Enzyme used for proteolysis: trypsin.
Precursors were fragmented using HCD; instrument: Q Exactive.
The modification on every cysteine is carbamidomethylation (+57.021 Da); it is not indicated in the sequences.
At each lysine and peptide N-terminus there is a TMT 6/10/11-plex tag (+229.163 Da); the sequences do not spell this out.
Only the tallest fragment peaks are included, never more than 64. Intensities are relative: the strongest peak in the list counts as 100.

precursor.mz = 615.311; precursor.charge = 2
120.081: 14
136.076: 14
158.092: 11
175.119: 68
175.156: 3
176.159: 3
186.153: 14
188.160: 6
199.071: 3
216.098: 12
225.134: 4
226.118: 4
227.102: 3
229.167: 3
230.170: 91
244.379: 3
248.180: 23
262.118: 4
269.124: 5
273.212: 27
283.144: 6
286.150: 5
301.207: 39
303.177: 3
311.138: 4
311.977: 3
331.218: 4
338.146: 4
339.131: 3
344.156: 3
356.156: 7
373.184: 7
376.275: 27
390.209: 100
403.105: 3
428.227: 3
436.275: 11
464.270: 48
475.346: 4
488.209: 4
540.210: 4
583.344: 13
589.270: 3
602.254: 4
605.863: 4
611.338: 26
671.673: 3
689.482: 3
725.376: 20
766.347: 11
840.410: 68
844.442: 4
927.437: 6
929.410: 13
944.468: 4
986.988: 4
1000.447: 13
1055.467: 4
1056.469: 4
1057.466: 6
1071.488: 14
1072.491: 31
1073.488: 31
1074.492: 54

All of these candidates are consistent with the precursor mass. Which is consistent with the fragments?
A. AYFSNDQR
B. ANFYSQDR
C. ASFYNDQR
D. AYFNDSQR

The peptide is AYFNDSQR (D). b and y ions matched in the spectrum: 8 for A, 4 for B, 5 for C and 11 for D.

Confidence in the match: almost certain
Matched peaks: 120.081 imm F | 136.076 imm Y | 158.092 y1-NH3 | 175.119 y1 | 216.098 internal SQ | 230.170 cleaved tag | 262.118 internal FN | 273.212 a1 | 283.144 internal YF-CO | 286.150 y2-NH3 | 301.207 b1 | 303.177 y2 | 311.138 internal YF | 373.184 y3-NH3 | 390.209 y3 | 436.275 a2 | 464.270 b2 | 488.209 y4-NH3 | 540.210 internal YFND | 583.344 a3 | 602.254 y5-NH3 | 611.338 b3 | 725.376 b4 | 766.347 y6 | 840.410 b5 | 927.437 b6 | 929.410 y7